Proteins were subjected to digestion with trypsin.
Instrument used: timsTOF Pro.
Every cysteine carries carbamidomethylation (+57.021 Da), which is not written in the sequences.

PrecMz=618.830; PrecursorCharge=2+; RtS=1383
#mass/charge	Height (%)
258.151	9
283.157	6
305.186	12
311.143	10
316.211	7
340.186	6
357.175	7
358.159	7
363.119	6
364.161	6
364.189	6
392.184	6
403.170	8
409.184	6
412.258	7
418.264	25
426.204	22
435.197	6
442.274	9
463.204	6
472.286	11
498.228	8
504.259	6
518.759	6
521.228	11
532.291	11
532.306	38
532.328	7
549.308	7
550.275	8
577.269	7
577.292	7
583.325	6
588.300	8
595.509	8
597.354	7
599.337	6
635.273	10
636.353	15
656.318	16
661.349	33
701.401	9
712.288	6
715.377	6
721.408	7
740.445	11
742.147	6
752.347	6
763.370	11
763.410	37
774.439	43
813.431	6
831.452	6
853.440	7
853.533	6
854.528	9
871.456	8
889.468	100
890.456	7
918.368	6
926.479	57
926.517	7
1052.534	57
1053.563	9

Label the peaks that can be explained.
{"305.186": "y3", "392.184": "internal LYD", "418.264": "y4", "521.228": "internal YDIE", "532.306": "y5", "661.349": "y6", "774.439": "y7", "871.456": "y8-H2O", "889.468": "y8", "1052.534": "y9"}

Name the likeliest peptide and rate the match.
1. ALYDIENLSAK (confidence 0.99)

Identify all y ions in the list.
y3, y4, y5, y6, y7, y8 and y9.